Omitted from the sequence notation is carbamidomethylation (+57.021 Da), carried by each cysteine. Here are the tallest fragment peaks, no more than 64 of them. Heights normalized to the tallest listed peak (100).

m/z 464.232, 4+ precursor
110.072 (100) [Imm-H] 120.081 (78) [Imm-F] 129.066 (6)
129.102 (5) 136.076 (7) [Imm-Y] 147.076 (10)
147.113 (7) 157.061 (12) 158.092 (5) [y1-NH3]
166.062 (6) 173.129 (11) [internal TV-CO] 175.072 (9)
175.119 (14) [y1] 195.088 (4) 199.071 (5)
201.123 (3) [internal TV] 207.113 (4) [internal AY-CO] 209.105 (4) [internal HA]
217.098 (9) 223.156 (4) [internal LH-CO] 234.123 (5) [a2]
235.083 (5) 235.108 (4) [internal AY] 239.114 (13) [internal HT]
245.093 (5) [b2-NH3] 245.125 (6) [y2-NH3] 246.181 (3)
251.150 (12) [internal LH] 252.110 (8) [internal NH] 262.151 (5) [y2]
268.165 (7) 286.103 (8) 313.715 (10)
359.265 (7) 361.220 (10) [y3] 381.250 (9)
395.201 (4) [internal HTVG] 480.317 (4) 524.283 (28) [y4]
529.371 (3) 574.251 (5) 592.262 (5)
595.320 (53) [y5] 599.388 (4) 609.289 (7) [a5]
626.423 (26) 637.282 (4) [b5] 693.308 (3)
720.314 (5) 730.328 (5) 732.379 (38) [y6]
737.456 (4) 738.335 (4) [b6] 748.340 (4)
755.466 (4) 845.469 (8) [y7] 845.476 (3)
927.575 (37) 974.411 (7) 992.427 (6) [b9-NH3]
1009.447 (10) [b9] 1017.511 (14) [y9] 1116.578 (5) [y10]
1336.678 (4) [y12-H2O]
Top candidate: FNHTHTVGDLHAYVSR
Est. probability: 0.99
Calculated monoisotopic mass: 1852.8969 Da
Matched intensity: 67%
Bonds covered: 10 of 15
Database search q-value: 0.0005
Residues the ladder does not order: F1-H5, G8-D9

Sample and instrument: The study covers Spodoptera frugiperda and Trichoplusia ni. The sample: strain: Sf21; material: cells; extract: tryptic peptides, high pH reversed-phase prefractionated; method: MaxQuant Andromeda peak list, HCD FTMS. The peptides result from digestion with trypsin. These are deconvoluted peaks, so an ion of higher charge, the precursor included, can appear at its 1+ m/z.